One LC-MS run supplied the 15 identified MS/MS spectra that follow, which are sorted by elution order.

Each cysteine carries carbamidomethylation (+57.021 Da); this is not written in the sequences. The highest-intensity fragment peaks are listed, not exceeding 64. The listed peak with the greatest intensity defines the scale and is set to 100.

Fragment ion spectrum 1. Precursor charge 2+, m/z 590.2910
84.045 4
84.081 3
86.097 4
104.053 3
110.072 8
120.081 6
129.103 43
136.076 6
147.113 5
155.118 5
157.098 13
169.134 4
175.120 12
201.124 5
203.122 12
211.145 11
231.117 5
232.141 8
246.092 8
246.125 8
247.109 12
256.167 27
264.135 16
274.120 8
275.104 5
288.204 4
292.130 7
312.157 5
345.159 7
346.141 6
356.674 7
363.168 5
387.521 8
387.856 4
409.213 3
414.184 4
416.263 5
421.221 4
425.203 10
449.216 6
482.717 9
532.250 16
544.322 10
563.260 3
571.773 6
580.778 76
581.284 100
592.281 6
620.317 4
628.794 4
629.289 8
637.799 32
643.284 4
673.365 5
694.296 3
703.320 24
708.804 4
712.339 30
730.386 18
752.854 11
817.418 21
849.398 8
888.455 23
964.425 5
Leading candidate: QYASGEQQLR, near certain, 99%
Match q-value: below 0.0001
Order not fixed by the main ion series: Q1-Y2
Peak labels: {"84.05": "E-H2O immonium", "86.10": "L/I immonium", "136.08": "Y immonium", "175.12": "y1", "264.14": "a2", "274.12": "b2-H2O", "275.10": "b2-NH3", "288.20": "y2", "292.13": "b2", "345.16": "b3-H2O", "346.14": "b3-NH3", "363.17": "b3", "409.21": "y7++", "416.26": "y3", "544.32": "y4", "581.28": "p-H2O++", "673.37": "y5", "730.39": "y6", "817.42": "y7", "888.46": "y8"}

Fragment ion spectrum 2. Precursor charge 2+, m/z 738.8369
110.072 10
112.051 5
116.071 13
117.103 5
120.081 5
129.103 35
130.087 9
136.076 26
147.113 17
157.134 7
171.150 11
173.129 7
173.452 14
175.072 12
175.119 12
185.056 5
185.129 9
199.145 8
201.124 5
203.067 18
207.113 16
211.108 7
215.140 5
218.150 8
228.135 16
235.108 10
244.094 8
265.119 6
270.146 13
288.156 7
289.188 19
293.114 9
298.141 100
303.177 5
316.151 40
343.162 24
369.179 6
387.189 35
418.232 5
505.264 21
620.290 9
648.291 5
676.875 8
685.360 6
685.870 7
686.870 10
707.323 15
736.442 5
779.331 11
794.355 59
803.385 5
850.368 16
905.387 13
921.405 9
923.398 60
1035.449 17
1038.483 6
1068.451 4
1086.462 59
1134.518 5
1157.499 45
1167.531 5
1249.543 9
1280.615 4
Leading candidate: VQDVNAAMNQCAR, very likely, 90%
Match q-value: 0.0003
Order not fixed by the main ion series: V1-Q2, N9-A12
Peak labels: {"175.12": "y1", "211.11": "b2-NH3", "228.14": "b2", "343.16": "b3", "648.29": "y5", "779.33": "y6", "850.37": "y7", "921.41": "y8", "1035.45": "y9", "1134.52": "y10", "1249.54": "y11"}

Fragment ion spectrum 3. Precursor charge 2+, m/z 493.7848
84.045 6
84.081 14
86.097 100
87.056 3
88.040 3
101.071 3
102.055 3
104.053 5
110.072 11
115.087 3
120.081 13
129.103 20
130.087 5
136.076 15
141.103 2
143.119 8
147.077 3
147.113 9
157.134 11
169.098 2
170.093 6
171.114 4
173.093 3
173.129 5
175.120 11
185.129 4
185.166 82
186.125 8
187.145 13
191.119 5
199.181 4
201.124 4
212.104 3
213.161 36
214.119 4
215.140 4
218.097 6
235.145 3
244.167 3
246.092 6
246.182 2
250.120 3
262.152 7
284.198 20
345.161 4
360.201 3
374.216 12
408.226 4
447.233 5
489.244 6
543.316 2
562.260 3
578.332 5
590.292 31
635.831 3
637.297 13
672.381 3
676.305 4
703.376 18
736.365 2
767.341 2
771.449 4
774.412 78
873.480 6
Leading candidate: IVAITDAQR, near certain, 99%
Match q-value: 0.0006
Order not fixed by the main ion series: A7-Q8
Peak labels: {"84.05": "Q-NH3 immonium", "86.10": "L/I immonium", "88.04": "D immonium", "101.07": "Q immonium", "143.12": "VA-CO internal", "157.13": "AI-CO internal", "171.11": "VA internal", "175.12": "y1", "185.13": "AI internal", "185.17": "a2", "187.15": "IT-CO internal", "213.16": "b2", "215.14": "IT internal", "284.20": "b3", "374.22": "y3", "489.24": "y4", "590.29": "y5", "703.38": "y6", "774.41": "y7", "873.48": "y8"}

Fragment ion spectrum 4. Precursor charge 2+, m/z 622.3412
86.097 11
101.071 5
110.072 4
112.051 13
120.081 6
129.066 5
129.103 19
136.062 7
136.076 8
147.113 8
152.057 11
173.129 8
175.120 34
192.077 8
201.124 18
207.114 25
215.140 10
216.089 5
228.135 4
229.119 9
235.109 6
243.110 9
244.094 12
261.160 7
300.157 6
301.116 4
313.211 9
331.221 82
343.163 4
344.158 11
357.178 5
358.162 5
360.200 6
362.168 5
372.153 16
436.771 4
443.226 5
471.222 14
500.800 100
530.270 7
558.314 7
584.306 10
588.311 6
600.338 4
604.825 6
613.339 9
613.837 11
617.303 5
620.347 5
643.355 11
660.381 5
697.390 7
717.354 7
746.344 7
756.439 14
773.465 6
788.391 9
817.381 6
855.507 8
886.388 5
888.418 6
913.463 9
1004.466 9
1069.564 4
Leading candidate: GADGAVLLTDRR, near certain, 99%
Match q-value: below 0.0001
Order not fixed by the main ion series: G1-A2, T9-D10
Peak labels: {"86.10": "L/I immonium", "101.07": "a2", "129.07": "b2", "175.12": "y1", "215.14": "LT internal", "228.14": "GAV internal", "244.09": "b3", "301.12": "b4", "313.21": "y2-H2O", "331.22": "y2", "343.16": "DGAV internal", "344.16": "a5", "372.15": "b5", "436.77": "y7++", "443.23": "a6", "471.22": "b6", "500.80": "y9++", "530.27": "y4-NH3", "558.31": "y10++", "584.31": "b7", "613.34": "p-H2O++", "613.84": "p-H2O++ iso1", "643.36": "y5-NH3", "660.38": "y5", "697.39": "b8", "756.44": "y6-NH3", "773.47": "y6", "855.51": "y7-NH3", "913.46": "b10", "1069.56": "b11"}

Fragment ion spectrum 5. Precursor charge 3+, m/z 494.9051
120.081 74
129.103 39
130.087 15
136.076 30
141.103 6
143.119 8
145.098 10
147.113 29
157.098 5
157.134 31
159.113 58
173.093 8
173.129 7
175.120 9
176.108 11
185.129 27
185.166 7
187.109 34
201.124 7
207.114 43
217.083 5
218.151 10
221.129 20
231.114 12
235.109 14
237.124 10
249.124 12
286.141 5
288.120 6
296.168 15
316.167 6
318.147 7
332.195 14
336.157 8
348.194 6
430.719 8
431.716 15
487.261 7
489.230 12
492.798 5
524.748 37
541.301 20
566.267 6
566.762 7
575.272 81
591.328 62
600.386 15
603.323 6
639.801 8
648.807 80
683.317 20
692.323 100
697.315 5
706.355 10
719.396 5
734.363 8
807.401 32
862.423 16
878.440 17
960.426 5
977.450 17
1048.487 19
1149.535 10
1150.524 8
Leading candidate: VSFTADQMRDNAK, near certain, 99%
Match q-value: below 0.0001
Order not fixed by the main ion series: R9-D10
Peak labels: {"120.08": "F immonium", "129.10": "y1-H2O", "130.09": "y1-NH3", "145.10": "TA-CO internal", "147.11": "y1", "159.11": "a2", "173.09": "TA internal", "187.11": "b2", "201.12": "y2-NH3", "207.11": "SF-CO internal", "218.15": "y2", "221.13": "FT-CO internal", "231.11": "FT-H2O internal", "235.11": "SF internal", "249.12": "FT internal", "288.12": "TAD internal", "316.17": "b3-H2O", "318.15": "SFT-H2O internal", "332.20": "y3", "336.16": "SFT internal", "431.72": "y7++", "489.23": "y8++", "524.75": "y9++", "566.27": "y10-H2O++", "566.76": "y10-NH3++", "575.27": "y10++", "603.32": "y5", "639.80": "y11-H2O++", "648.81": "y11++", "683.32": "y12-H2O++", "692.32": "y12++", "734.36": "y6", "862.42": "y7", "960.43": "y8-NH3", "977.45": "y8", "1048.49": "y9", "1149.54": "y10"}

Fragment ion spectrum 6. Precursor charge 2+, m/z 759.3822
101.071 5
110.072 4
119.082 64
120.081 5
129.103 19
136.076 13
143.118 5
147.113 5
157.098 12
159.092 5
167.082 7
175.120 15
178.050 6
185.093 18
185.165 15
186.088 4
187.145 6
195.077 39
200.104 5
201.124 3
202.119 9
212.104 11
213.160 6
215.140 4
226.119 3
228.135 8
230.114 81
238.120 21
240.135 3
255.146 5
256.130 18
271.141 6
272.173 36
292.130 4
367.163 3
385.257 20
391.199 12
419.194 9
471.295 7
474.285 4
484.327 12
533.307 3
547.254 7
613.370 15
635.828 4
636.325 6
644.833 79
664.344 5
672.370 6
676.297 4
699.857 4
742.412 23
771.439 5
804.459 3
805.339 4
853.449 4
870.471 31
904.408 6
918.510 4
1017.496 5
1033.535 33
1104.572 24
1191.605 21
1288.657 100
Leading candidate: TQPSAYQEEVLPR, near certain, 99%
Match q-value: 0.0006
Order not fixed by the main ion series: T1-Q2
Peak labels: {"101.07": "Q immonium", "136.08": "Y immonium", "157.10": "PS-CO internal", "167.08": "PS-H2O internal", "175.12": "y1", "185.09": "PS internal", "185.17": "VL-CO internal", "202.12": "a2", "212.10": "b2-H2O", "213.16": "VL internal", "226.12": "QP internal", "230.11": "b2", "238.12": "PSA-H2O internal", "255.15": "y2-NH3", "256.13": "PSA internal", "272.17": "y2", "292.13": "YQ internal", "385.26": "y3", "419.19": "PSAY internal", "484.33": "y4", "547.25": "PSAYQ internal", "613.37": "y5", "635.83": "y11-H2O++", "636.33": "y11-NH3++", "644.83": "y11++", "676.30": "PSAYQE internal", "699.86": "y12-H2O++", "742.41": "y6", "853.45": "y7-NH3", "870.47": "y7", "1033.54": "y8", "1104.57": "y9", "1191.61": "y10", "1288.66": "y11"}

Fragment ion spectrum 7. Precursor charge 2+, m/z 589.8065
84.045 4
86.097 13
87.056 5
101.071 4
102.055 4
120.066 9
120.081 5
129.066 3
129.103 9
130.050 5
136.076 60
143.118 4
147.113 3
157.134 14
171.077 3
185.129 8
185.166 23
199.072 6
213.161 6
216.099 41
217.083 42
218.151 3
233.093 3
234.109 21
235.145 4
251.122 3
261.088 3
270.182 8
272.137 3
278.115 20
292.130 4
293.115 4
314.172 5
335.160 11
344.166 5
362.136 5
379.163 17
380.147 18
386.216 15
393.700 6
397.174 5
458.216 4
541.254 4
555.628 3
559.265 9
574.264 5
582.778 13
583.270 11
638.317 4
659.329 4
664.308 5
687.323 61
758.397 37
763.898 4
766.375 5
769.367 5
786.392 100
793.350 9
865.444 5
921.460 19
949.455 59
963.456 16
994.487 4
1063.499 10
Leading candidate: ALEVQADAFSK, very likely, 90%
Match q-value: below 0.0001
Order not fixed by the main ion series: A1-L2, A6-S10
Peak labels: {"84.05": "E-H2O immonium", "86.10": "L/I immonium", "101.07": "Q immonium", "102.06": "E immonium", "120.08": "F immonium", "129.10": "y1-H2O", "147.11": "y1", "157.13": "a2", "185.13": "b2", "314.17": "b3", "638.32": "y6", "766.38": "y7", "865.44": "y8", "994.49": "y9"}
Further peaks fit a co-eluting peptide: VIGIEYDPNR/2 at m/z 588.31, with b2 213.16, b3 270.18, y3 386.22, y5 664.31, y6 793.35, y8 963.46

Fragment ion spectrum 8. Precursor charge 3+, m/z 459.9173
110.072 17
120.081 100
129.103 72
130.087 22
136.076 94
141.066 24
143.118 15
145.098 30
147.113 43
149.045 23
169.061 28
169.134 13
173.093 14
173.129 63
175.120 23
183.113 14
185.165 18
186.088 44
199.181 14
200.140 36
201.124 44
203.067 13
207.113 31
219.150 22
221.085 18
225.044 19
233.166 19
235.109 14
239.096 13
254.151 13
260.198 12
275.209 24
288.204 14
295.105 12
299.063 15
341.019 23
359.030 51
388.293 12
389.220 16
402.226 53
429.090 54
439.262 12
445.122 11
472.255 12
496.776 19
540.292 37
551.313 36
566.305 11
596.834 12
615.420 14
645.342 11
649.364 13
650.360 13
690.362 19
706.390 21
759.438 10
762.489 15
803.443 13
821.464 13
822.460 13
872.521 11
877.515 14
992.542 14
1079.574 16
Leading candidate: ANLSDDFNLIKK, near certain, 99%
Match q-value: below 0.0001
Order not fixed by the main ion series: A1-N2, N8-L9
Peak labels: {"120.08": "F immonium", "129.10": "y1-H2O", "130.09": "y1-NH3", "147.11": "y1", "169.06": "b2-NH3", "186.09": "b2", "275.21": "y2", "388.29": "y3", "439.26": "y7++", "496.78": "y8++", "540.29": "y9++", "596.83": "y10++", "615.42": "y5", "645.34": "y11-NH3++", "762.49": "y6", "877.52": "y7", "992.54": "y8", "1079.57": "y9"}

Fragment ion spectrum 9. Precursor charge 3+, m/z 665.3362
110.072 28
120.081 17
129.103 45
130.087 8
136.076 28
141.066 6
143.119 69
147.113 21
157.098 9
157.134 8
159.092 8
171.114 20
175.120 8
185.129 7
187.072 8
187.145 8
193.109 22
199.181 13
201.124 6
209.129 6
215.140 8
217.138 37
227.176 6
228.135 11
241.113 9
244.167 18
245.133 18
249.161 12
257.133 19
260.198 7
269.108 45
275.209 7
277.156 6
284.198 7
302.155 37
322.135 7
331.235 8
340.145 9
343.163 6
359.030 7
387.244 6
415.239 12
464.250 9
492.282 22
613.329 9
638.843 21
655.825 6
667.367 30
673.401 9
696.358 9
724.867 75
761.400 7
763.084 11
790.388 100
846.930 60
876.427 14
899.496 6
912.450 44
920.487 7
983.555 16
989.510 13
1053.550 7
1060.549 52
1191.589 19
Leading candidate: GIMLMGDSGAGKSESIEALK, very likely, 90%
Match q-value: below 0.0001
Order not fixed by the main ion series: G1-I2, S8-E17
Peak labels: {"129.10": "y1-H2O", "130.09": "y1-NH3", "143.12": "a2", "147.11": "y1", "157.13": "AL-CO internal", "171.11": "b2", "185.13": "AL internal", "201.12": "SI internal", "217.14": "IM-CO internal", "245.13": "IM internal", "260.20": "y2", "302.16": "b3", "331.24": "y3", "387.24": "a4", "415.24": "b4", "638.84": "y13++", "696.36": "y14++", "724.87": "y15++", "790.39": "y16++", "846.93": "y17++", "912.45": "y18++"}

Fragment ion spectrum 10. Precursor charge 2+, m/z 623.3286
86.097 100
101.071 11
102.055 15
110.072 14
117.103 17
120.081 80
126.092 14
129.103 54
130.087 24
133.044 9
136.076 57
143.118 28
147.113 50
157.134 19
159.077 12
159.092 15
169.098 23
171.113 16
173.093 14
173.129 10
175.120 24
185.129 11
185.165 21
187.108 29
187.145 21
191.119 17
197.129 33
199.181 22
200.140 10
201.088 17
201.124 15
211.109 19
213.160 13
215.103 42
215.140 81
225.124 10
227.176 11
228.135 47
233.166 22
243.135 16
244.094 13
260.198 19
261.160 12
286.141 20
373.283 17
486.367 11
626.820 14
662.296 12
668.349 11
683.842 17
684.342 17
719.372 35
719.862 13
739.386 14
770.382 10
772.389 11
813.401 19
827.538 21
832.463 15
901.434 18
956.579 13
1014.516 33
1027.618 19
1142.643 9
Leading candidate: VANEIAEAIGMK, very likely, 90%
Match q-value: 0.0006
Order not fixed by the main ion series: V1-A2, N3-E4, A6-M11
Peak labels: {"86.10": "L/I immonium", "102.06": "E immonium", "129.10": "y1-H2O", "130.09": "y1-NH3", "143.12": "a2", "147.11": "y1", "171.11": "b2", "719.37": "y7", "832.46": "y8"}

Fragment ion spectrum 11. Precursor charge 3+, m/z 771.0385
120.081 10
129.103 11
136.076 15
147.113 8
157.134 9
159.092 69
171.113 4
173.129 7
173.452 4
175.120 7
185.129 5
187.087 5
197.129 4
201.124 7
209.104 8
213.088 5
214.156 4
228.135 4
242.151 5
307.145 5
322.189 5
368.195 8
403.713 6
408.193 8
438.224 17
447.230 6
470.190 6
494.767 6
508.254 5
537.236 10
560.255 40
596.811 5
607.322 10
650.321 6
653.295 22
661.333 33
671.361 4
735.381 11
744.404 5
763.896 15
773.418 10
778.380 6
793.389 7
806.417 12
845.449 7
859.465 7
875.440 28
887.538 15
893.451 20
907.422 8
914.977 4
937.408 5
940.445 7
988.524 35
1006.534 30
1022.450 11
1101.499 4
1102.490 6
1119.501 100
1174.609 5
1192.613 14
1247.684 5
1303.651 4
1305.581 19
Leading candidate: AHIGEVQASIWPDEQIETCK, near certain, 99%
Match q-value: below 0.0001
Order not fixed by the main ion series: A1-H2, G4-E5
Peak labels: {"129.10": "y1-H2O", "147.11": "y1", "159.09": "W immonium", "171.11": "IG internal", "173.13": "SI-CO internal", "201.12": "SI internal", "209.10": "b2", "213.09": "PD internal", "214.16": "QI-CO internal", "228.14": "VQ internal", "242.15": "QI internal", "307.15": "y2", "322.19": "b3", "368.20": "b7++", "403.71": "b8++", "408.19": "y3", "438.22": "b9-H2O++", "447.23": "b9++", "470.19": "PDEQ internal", "494.77": "b10-H2O++", "508.25": "b5", "537.24": "y4", "560.26": "y9++", "596.81": "b11++", "607.32": "b6", "650.32": "y5", "653.30": "y10++", "735.38": "b7", "778.38": "y6", "806.42": "b8", "875.44": "b9-H2O", "893.45": "b9", "907.42": "y7", "988.52": "b10-H2O", "1006.53": "b10", "1022.45": "y8", "1101.50": "y9-H2O", "1119.50": "y9", "1174.61": "b11-H2O", "1192.61": "b11", "1305.58": "y10"}

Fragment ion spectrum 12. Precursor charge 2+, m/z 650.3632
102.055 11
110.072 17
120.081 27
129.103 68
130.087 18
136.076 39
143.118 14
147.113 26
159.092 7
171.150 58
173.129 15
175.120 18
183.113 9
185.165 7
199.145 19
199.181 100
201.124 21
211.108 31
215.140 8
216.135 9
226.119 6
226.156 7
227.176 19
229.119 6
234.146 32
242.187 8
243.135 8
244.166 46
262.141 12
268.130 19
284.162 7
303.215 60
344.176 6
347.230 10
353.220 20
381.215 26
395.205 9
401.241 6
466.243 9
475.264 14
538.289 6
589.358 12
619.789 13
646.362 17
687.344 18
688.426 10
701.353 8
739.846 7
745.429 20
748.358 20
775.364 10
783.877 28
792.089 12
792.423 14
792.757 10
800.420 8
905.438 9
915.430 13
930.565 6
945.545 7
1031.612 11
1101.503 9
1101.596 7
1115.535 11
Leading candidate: VVSTIVYYLKD, very likely, 90%
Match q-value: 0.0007
Order not fixed by the main ion series: S3-I5, Y8-L9, K10-D11
Peak labels: {"136.08": "Y immonium", "171.15": "a2", "199.15": "b2", "262.14": "y2", "538.29": "y4", "701.35": "y5", "800.42": "y6", "1101.60": "y9"}
Further peaks fit a co-eluting peptide: LKDQYGAEVTVVTMGLPK/3 at m/z 650.35, with y1 147.11, b2 242.19, y2 244.17, y6 646.36, y7 745.43, b8 905.44, y9 945.55

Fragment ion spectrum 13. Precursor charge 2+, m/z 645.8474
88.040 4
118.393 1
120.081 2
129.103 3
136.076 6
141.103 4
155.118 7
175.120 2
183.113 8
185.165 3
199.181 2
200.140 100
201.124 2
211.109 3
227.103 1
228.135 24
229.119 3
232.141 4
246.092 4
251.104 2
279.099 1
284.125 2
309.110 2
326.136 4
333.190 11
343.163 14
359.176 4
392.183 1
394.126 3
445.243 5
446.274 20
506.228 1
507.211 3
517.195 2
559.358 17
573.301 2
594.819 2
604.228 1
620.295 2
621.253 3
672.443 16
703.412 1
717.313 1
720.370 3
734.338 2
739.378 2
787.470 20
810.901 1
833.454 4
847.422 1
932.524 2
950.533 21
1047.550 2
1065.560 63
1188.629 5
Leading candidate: MNLVLFGAPGSGK, very likely, 90%
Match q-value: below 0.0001
Order not fixed by the main ion series: M1-N2, G7-A8, P9-K13
Peak labels: {"120.08": "F immonium", "129.10": "y1-H2O", "246.09": "b2", "359.18": "b3", "445.24": "y5", "573.30": "y7", "720.37": "y8", "833.45": "y9", "932.52": "y10"}
Further peaks fit a co-eluting peptide: NIDYDLIITGR/2 at m/z 646.85, with y1 175.12, b2 228.14, y2 232.14, y3 333.19, b3 343.16, y4 446.27, b4 506.23, y5 559.36, b5 621.25, y6 672.44, b6 734.34, y7 787.47, b7 847.42, y8 950.53, y9 1065.56

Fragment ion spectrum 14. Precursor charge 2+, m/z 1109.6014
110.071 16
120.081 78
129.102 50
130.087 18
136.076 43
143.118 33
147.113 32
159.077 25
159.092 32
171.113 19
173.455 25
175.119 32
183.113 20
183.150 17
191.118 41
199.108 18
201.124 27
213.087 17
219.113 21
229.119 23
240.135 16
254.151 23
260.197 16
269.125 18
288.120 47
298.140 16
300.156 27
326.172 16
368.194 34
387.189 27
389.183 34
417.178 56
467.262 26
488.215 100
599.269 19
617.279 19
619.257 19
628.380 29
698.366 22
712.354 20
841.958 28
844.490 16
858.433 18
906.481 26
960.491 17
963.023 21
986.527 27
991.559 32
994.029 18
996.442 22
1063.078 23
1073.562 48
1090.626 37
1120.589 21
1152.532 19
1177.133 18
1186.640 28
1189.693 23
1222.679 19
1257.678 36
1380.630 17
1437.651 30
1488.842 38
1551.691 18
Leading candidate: SAEVETLGELVVFNKNDLLK, near certain, 99%
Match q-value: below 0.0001
Order not fixed by the main ion series: S1-A2, E5-T6, G8-L10, N14-L18
Peak labels: {"120.08": "F immonium", "129.10": "y1-H2O", "130.09": "y1-NH3", "147.11": "y1", "159.08": "b2", "260.20": "y2", "288.12": "b3", "300.16": "AEV internal", "387.19": "b4", "599.27": "b6-H2O", "617.28": "b6", "712.35": "b7-H2O", "844.49": "y7", "991.56": "y8", "1090.63": "y9", "1189.69": "y10", "1488.84": "y13"}

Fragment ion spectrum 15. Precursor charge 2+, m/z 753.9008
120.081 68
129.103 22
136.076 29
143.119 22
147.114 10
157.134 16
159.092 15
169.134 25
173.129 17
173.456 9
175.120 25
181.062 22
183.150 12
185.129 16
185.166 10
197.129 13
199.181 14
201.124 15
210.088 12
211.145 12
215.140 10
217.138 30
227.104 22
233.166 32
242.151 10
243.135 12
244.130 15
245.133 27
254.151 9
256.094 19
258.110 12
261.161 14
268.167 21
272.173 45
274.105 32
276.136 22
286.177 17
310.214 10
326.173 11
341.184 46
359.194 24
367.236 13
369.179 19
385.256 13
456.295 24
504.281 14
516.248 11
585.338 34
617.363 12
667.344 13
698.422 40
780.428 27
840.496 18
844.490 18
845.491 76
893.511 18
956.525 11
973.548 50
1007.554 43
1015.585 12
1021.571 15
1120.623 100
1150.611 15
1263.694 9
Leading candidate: ESGIFQFLEALPR, near certain, 99%
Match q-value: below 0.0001
Order not fixed by the main ion series: E1-G3
Peak labels: {"120.08": "F immonium", "175.12": "y1", "183.15": "LP-CO internal", "211.15": "LP internal", "215.14": "LE-CO internal", "233.17": "IF-CO internal", "243.14": "LE internal", "256.09": "b3-H2O", "261.16": "IF internal", "272.17": "y2", "274.11": "b3", "276.14": "FQ internal", "369.18": "b4-H2O", "385.26": "y3", "456.30": "y4", "516.25": "b5-H2O", "585.34": "y5", "698.42": "y6", "845.49": "y7", "956.53": "y8-NH3", "973.55": "y8", "1120.62": "y9"}
Further peaks fit a co-eluting peptide: LATVLYNLLESIR/2 at m/z 752.94, with b2 185.13, b3 286.18, y4 504.28, y5 617.36, y7 844.49, y8 1007.55

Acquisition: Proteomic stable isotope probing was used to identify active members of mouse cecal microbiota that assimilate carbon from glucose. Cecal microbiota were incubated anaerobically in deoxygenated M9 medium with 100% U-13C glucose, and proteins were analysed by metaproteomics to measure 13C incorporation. Sample details: organism: mouse cecal microbiota; treatment: 100% U-13C glucose labelling; medium: deoxygenated M9 medium with 0.3 g/L sodium thioglycolate; setting: anaerobic incubation. The proteins were cleaved with trypsin. The measurements used Orbitrap Fusion Lumos as the mass spectrometer and HCD for fragmentation.